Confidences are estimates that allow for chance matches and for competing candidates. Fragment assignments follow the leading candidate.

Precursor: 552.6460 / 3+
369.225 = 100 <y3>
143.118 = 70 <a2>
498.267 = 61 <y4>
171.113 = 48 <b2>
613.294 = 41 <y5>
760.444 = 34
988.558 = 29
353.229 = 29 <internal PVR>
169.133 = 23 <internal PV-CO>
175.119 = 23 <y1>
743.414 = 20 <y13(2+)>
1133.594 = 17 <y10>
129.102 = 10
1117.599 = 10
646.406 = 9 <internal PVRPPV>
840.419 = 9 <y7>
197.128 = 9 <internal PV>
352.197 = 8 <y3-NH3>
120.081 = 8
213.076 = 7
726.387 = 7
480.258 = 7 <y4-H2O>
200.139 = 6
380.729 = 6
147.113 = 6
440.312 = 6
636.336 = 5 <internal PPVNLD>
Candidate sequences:
1) VAPVRPPVNLDEPPR (99%)
Precursor mass error: +0.4 ppm; Share of listed intensity explained: 79%; Cleavages seen: 7 of 14; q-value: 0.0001; Observed mass: 1654.916 Da; Order not shown by the fragments: V1-A2, P3-R5, P6-V8, N9-L10

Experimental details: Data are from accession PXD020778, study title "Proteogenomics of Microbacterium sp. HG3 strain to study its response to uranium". Derived from Microbacterium sp. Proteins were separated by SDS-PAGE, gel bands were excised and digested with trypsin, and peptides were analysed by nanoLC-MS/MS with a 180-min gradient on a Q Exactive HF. Proteolysis: trypsin. For these measurements the instrument was Q Exactive HF.